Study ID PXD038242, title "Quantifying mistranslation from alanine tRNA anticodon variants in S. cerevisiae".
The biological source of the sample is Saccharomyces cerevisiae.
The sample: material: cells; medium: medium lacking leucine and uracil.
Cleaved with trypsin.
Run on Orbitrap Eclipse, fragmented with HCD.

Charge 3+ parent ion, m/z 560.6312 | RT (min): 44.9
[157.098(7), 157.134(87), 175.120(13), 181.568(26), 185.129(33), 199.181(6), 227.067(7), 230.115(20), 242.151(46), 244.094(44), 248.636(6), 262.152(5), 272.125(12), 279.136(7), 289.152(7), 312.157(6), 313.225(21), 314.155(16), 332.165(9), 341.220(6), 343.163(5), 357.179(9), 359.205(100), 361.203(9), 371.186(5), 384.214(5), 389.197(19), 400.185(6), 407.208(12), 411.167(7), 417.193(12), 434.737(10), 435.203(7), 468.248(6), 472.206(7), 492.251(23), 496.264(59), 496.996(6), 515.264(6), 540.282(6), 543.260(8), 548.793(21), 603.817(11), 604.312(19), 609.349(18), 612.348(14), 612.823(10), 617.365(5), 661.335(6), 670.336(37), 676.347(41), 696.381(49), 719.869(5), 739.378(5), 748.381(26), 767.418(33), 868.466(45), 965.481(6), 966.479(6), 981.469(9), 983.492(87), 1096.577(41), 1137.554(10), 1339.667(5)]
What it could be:
#1 ALGVDQLDTASIHPSR (0.99)
PTMs: none
Elemental formula: C71H118N22O25
Matched intensity: 77%
Bonds covered: 14 of 15
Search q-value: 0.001
Protein: 5'-AMP-activated protein kinase subunit gamma (SNF4, P12904)
Position in protein: 115-130
Precursor neutral mass: 1678.872 Da
Residues the ladder does not order: A1-L2
Fragment matches: {"157.098": "int(GV)", "157.134": "a(2)", "175.120": "y(1)", "185.129": "b(2)", "242.151": "b(3)", "244.094": "int(DQ)", "248.636": "y(4)++", "262.152": "y(2)", "272.125": "int(GVD)", "313.225": "a(4)", "341.220": "b(4)", "343.163": "int(VDQ)", "357.179": "int(DQL)", "359.205": "y(3)", "384.214": "y(7)++", "400.185": "int(GVDQ)", "434.737": "y(8)++", "472.206": "int(DQLD)", "492.251": "y(9)++", "496.264": "y(4)", "540.282": "y(10)-NH3++", "548.793": "y(10)++", "603.817": "y(11)-H2O++", "604.312": "y(11)-NH3++", "609.349": "y(5)", "612.823": "y(11)++", "670.336": "y(12)++", "696.381": "y(6)", "719.869": "y(13)++", "739.378": "y(14)-H2O++", "748.381": "y(14)++", "767.418": "y(7)", "868.466": "y(8)", "965.481": "y(9)-H2O", "966.479": "y(9)-H2O 13C", "983.492": "y(9)", "1096.577": "y(10)", "1339.667": "y(12)"}